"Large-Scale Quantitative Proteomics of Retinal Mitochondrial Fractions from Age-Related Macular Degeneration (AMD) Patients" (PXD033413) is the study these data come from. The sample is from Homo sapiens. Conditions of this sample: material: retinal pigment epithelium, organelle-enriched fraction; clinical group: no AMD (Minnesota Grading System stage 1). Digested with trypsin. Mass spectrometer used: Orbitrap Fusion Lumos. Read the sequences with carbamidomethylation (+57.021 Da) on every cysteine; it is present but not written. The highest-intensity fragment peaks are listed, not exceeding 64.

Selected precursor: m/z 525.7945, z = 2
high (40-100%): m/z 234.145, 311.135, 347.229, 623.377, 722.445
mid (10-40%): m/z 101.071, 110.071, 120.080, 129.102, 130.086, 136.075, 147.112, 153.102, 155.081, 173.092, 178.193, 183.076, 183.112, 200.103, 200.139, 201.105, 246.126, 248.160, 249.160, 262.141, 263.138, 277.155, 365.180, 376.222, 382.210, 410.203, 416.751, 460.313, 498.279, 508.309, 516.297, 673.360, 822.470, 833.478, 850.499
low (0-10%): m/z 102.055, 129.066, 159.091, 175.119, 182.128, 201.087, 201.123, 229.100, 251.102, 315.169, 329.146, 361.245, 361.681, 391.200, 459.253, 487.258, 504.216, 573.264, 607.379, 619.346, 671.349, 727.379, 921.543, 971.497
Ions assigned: y1 +K at 147.112, y2 +S at 234.145, y3 +L at 347.229, y4 +I at 460.313, y5 +Y at 623.377, y6 +V at 722.445, y7 +Q at 850.499, y8 +A at 921.543, b2 +EA at 201.087, b3 +Q at 329.146, y1-H2O at 129.102, y1-NH3 at 130.086, y7-NH3 at 833.478, y7-H2O^2 at 416.751, b2-H2O at 183.076, b3-H2O at 311.135, b4-H2O at 410.203, b5-H2O at 573.264, a1 at 102.055, a2 at 173.092, internal-LS-H2O at 183.112, internal-AQ at 200.103, internal-LS at 201.123, internal-YI-CO at 249.160, internal-VY at 263.138, internal-YI at 277.155, internal-VYI at 376.222, internal-QVY at 391.200, Imm-Q at 101.071, Imm-Y at 136.075
Leading candidate: EAQVYILSK
Match probability: 99%
Not ruled out: n/a
Mods: none
Chemical formula: C48H79N11O15
Error: -1.2 ppm
Share of listed intensity explained: 66%
Cleavages seen: 8 of 8
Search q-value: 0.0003
Measured neutral mass: 1049.574 Da
Specificity: one end was not made by the enzyme